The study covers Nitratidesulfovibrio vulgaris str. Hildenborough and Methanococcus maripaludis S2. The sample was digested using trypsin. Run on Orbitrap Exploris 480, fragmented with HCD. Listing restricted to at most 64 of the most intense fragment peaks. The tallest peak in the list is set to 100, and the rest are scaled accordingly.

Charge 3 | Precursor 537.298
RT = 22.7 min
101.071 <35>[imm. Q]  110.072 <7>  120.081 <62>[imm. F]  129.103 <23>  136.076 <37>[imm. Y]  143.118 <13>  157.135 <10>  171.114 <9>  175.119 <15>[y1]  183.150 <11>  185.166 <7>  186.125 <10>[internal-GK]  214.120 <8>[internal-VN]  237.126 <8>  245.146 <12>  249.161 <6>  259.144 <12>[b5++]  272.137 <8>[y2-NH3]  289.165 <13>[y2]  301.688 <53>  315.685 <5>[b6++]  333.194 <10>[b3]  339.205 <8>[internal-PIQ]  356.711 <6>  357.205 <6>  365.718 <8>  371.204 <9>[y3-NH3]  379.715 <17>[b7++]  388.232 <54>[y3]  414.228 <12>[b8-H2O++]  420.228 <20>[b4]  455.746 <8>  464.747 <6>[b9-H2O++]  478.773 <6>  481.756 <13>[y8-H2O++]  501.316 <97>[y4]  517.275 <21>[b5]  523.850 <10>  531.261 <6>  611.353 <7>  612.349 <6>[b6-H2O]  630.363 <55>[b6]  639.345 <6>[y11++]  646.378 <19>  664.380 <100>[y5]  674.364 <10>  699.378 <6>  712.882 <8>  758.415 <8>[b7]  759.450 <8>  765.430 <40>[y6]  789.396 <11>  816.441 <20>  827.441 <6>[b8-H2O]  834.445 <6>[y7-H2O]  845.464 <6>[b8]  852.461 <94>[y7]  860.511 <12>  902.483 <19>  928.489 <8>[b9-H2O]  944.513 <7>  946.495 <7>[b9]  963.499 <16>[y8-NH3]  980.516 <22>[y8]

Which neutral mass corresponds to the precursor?
Computed: 1608.872 Da. Method: (m/z − 1.00728) × 3.

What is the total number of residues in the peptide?
Peptide length = 14 residues.

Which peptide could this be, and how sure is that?
FGKSPIQSTYLVNR
ID confidence: firm
Alternative assignments: nothing close

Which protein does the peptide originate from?
Pyruvate:ferredoxin oxidoreductase (poR, Q726T1, Nitratidesulfovibrio vulgaris), residues 469 to 482.

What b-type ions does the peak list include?
b3, b4, b5, b6, b7, b8 and b9.